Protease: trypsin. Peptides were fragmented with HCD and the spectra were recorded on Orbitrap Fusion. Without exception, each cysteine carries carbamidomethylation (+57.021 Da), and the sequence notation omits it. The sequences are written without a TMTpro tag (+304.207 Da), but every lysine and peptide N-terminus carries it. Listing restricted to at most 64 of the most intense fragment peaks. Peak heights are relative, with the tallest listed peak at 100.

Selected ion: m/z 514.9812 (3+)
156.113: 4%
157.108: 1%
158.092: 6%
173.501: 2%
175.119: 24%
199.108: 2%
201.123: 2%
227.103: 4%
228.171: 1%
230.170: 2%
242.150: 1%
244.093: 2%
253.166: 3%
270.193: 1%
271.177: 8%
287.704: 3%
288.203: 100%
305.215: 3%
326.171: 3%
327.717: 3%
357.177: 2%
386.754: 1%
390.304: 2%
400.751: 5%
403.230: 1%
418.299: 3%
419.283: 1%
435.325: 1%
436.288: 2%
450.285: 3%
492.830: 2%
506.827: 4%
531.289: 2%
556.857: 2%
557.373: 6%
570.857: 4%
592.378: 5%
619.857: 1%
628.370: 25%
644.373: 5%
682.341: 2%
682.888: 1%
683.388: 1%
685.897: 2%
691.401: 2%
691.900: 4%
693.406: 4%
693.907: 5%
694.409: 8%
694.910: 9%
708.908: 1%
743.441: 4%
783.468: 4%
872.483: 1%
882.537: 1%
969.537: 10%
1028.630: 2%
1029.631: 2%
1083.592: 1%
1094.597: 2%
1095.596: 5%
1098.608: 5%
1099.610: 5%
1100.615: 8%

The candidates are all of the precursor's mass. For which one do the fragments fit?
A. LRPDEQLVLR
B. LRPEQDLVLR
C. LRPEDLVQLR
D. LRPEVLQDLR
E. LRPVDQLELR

LRPEVLQDLR, labeled D. The b and y ions that match come to 7 for A, 9 for B, 9 for C, 15 for D and 7 for E.

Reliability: almost certain, 99%
Assignments:
288.203 → y2
628.370 → b8++
175.119 → y1
969.537 → y8
271.177 → y2-NH3
557.373 → b2-NH3
158.092 → y1-NH3
400.751 → b4++
644.373 → y5
506.827 → b6++
743.441 → y6
227.103 → internal PE
570.857 → b7++
783.468 → b4-NH3
418.299 → b1
287.704 → b2++
326.171 → internal PEV
450.285 → b5++
305.215 → intact tag
327.717 → b3-NH3++
531.289 → y4
357.177 → internal LQD
244.093 → internal QD
199.108 → internal PE-CO
682.341 → internal PEVLQD
390.304 → a1
403.230 → y3
157.108 → y1-H2O
882.537 → b5-NH3
872.483 → y7
270.193 → y2-H2O
619.857 → b8-NH3++
242.150 → internal LQ